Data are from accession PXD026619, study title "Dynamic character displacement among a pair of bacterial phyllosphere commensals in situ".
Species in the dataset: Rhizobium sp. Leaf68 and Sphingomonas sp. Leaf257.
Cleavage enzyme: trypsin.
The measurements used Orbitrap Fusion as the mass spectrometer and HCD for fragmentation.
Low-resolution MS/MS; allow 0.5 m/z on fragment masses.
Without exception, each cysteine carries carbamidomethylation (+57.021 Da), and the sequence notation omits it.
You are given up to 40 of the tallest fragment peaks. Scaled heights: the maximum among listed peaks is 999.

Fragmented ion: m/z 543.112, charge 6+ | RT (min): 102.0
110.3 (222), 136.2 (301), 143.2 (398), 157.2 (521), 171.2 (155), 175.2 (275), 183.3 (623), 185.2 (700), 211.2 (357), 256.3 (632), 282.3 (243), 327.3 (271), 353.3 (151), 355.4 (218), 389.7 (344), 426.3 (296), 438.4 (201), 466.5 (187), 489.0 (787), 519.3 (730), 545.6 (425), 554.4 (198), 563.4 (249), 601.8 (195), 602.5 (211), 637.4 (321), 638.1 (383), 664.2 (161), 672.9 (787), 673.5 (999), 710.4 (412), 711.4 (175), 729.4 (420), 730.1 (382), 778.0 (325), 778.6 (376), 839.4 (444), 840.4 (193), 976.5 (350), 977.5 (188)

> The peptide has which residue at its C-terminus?
Residue: arginine (R).

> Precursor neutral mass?
The m/z less the proton mass (1.00728), all multiplied by 6, is 3252.628 Da.

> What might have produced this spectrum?
LAAVQALYQHDMEQTPLAALLHEFHNHR
Posterior probability: 99%

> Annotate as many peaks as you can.
110.3 imm. H | 136.2 imm. Y | 157.2 a2 or y1-H2O | 175.2 y1 | 185.2 b2 | 256.3 b3 | 282.3 y4++ | 327.3 a4 | 355.4 b4 | 426.3 y3 | 489.0 y7++ | 545.6 y8++ | 554.4 b6 | 563.4 y4 | 637.4 y10++ | 710.4 y5 | 711.4 y5 isotope | 729.4 y12++ | 778.0 y13++ | 839.4 y6 | 840.4 y6 isotope | 976.5 y7 | 977.5 y7 isotope